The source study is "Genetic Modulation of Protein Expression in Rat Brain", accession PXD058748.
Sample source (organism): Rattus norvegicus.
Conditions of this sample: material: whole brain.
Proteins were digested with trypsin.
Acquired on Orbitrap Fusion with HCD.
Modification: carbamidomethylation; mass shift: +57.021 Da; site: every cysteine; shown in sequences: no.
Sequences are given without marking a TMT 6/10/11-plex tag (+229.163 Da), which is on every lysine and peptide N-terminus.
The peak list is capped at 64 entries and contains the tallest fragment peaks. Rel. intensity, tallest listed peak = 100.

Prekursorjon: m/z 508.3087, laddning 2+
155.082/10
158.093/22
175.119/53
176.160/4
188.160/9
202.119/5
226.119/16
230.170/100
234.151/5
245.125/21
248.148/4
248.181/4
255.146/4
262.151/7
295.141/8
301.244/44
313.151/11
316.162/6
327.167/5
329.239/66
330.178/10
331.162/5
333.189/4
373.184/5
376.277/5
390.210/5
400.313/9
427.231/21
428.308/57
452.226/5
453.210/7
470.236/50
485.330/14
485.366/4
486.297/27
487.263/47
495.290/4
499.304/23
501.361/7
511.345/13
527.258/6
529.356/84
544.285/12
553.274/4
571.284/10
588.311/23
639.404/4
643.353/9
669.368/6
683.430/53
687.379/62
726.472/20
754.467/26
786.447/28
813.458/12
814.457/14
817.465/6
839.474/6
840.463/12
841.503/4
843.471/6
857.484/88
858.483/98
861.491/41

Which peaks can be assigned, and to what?
155.082 internal-PG, 158.093 y1-17, 175.119 y1, 226.119 internal-PGA, 230.170 intact tag, 245.125 y2-17, 262.151 y2, 301.244 a1, 313.151 internal-PGAS, 316.162 y3-17, 327.167 internal-TPGA, 329.239 b1, 333.189 y3, 373.184 y4-17, 390.210 y4, 400.313 a2, 428.308 b2, 470.236 y5-17, 487.263 y5, 499.304 p-18^2+, 501.361 a3, 511.345 b3-18, 529.356 b3, 571.284 y6-17, 588.311 y6, 669.368 y7-18, 683.430 b5, 687.379 y7, 726.472 a6, 754.467 b6, 841.503 b7

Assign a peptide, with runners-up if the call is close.
- VVTPGASR [99%]

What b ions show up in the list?
b1, b2, b3, b5, b6 and b7.

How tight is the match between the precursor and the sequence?
Calculation gives m/z 508.3085, hence an error of +0.4 ppm.

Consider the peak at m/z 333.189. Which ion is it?
It is y3 at m/z 333.189: the last 3 residues (ASR), charge 1+.